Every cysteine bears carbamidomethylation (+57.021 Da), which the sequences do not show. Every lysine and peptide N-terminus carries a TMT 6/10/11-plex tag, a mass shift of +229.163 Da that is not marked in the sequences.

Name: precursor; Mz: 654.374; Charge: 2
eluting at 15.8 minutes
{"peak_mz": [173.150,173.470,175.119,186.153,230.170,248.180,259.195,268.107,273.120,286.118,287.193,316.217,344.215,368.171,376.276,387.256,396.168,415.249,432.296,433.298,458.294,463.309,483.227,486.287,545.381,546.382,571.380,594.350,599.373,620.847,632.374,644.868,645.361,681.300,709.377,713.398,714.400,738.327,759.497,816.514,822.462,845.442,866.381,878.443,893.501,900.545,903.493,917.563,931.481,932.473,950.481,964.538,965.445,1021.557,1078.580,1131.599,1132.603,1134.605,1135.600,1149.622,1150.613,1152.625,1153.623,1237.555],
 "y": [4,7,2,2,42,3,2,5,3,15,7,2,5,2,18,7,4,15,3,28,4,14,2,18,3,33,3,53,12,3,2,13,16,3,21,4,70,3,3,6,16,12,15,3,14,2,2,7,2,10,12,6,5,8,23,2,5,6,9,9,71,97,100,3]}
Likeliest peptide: GGAALDMSK [99%]
Mods: only the fixed ones; Molecular formula: C50[13C]8H100N12[15N]2O17S; Theoretical neutral mass: 1306.7321 Da
Marked peaks: y1 at 376.276, y2 at 463.309, y3 at 594.350, y4 at 709.377, y5 at 822.462, y6 at 893.501, y7 at 964.538, y8 at 1021.557, b1 at 287.193, b2 at 344.215, b3 at 415.249, b4 at 486.287, b5 at 599.373, b6 at 714.400, b7 at 845.442, b8 at 932.473, a1 at 259.195, a2 at 316.217, a3 at 387.256, a4 at 458.294, a5 at 571.380, intact tag at 230.170

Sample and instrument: Taxon: Chlamydomonas reinhardtii. Recorded for this sample: material: extracellular vesicles from culture medium. Digestion: trypsin. For these measurements the instrument was Orbitrap Fusion and fragmentation was done by HCD.